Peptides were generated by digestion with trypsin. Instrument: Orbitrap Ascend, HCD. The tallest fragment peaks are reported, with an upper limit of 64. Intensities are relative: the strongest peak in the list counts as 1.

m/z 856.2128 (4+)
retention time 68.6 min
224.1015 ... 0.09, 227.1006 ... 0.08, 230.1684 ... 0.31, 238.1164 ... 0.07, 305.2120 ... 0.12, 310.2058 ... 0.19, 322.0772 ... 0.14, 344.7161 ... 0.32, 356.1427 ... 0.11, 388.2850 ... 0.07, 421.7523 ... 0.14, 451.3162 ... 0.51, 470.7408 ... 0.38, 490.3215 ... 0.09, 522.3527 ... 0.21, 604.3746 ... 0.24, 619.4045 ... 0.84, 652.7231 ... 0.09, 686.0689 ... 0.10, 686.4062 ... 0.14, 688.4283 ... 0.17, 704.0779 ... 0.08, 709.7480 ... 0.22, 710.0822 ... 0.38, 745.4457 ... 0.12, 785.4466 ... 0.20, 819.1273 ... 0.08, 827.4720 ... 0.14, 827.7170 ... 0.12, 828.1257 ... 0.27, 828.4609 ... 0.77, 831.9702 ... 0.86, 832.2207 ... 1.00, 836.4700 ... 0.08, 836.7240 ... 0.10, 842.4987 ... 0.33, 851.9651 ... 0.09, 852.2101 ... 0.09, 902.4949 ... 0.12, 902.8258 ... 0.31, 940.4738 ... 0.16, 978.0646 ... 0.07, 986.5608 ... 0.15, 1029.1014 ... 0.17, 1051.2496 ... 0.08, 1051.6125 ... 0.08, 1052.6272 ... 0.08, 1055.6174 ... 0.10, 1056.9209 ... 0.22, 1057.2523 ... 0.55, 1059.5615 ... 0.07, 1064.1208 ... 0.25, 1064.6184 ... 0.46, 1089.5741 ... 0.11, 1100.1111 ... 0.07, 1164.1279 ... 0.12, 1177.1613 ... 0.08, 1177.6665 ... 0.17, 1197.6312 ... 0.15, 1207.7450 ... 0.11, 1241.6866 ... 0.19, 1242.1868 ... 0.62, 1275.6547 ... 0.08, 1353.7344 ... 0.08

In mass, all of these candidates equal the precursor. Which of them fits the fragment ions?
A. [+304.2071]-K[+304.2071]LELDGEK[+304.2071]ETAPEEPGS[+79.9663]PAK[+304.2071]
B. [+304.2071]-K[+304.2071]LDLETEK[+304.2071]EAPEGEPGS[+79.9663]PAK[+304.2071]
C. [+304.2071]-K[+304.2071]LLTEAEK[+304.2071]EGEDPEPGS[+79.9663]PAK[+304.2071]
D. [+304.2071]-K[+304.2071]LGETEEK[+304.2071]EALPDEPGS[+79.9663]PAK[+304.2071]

A, sequence [+304.2071]-K[+304.2071]LELDGEK[+304.2071]ETAPEEPGS[+79.9663]PAK[+304.2071].

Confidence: 99%
Marked peaks: 451.3162: y1, 522.3527: y2, 619.4045: y3, 310.2058: y3²⁺, 940.4738: y6, 470.7408: y6²⁺, 490.3215: b3²⁺, 1207.7450: b5, 604.3746: b5²⁺, 686.0689: b10³⁺, 1064.1208: b11²⁺, 709.7480: b11³⁺, 1177.1613: b13²⁺, 1241.6866: b14²⁺, 828.1257: b14³⁺, 688.4283: y4-H3PO4, 344.7161: y4-H3PO4²⁺, 745.4457: y5-H3PO4, 842.4987: y6-H3PO4, 421.7523: y6-H3PO4²⁺, 1197.6312: y9-H3PO4, 322.0772: internal-PGS[+79.9663], 356.1427: internal-PEE, 305.2120: whole tag, 686.4062: b10³⁺ 13C, 710.0822: b11³⁺ 13C, 1064.6184: b11²⁺ 13C, 1177.6665: b13²⁺ 13C